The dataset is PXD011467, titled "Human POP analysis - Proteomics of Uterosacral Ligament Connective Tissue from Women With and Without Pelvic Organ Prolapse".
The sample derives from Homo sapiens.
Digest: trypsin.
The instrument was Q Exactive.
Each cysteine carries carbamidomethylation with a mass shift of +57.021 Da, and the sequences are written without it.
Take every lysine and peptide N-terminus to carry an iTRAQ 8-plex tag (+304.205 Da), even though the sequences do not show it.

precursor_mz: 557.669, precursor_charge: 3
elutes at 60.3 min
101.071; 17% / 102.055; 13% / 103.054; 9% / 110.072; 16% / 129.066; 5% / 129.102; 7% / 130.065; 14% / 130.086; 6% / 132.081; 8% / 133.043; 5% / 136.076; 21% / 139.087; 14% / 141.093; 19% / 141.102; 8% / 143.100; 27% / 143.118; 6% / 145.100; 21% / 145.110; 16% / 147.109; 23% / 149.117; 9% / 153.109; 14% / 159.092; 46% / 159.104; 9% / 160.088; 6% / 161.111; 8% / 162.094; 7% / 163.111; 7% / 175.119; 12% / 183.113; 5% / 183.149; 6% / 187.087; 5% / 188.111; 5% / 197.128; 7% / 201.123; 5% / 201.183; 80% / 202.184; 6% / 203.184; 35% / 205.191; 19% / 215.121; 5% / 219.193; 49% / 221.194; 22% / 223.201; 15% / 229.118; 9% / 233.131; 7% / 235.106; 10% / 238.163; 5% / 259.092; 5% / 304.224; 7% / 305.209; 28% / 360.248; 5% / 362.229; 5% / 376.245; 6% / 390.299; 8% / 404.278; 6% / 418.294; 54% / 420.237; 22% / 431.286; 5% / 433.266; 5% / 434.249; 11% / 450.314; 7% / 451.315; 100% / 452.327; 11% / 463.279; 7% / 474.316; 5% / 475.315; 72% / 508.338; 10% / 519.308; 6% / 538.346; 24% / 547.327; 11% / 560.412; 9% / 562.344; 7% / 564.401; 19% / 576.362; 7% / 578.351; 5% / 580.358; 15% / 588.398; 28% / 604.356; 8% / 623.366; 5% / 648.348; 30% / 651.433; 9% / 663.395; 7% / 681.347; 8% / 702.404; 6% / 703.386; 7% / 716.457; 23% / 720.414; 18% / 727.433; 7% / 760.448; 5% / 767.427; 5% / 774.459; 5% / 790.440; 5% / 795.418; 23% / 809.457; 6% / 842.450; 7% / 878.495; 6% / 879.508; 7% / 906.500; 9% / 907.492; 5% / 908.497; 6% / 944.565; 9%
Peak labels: 101.07 -> Imm-Q, 102.06 -> Imm-E, 305.21 -> tag ion, 390.30 -> a1, 418.29 -> b1, 451.32 -> y1, 475.32 -> b2, 562.34 -> y2-H2O, 580.36 -> y2, 588.40 -> b3, 716.46 -> b4, 842.45 -> y4, 944.57 -> b6
What it could be: {"LGIQLDFEK": "99%"}
Modifications: only the fixed ones; Elemental formula: C63[13C]14H127N17[15N]2O21; Bond coverage: 8 of 8; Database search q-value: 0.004